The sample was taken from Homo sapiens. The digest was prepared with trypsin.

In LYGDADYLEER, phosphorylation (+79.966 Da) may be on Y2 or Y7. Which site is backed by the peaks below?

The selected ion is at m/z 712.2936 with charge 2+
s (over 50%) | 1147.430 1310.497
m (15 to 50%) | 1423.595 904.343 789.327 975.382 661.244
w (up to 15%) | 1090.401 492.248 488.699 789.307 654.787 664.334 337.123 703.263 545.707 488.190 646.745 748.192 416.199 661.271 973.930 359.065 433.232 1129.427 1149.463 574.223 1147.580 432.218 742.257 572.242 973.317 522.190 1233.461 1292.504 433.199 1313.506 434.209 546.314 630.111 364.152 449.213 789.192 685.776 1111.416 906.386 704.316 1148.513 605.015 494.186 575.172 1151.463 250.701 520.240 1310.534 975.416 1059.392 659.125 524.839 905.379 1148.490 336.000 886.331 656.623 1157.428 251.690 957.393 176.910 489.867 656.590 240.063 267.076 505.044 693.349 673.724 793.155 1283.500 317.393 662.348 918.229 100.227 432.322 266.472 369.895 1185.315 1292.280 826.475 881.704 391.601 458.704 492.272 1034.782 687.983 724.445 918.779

y5 at 789.327, y6 at 904.343 and y9 at 1147.430 will fit Y7 but will not fit Y2. The position is Y7, as in LYGDADY[Phospho]LEER.

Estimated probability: 0.99
Identified fragments:
ion	m/z
y9	1147.430
y10	1310.497
y6	904.343
y5	789.327
y7	975.382
y8	1090.401
a5	492.248
y8(2+)	545.707
y7(2+)	488.190
y10-H2O(2+)	646.745
int(DY[Phospho])	359.065
y9-H2O	1129.427
y9(2+)	574.223
y10-H2O	1292.504
y3	433.199
b5	520.240
y6-H2O	886.331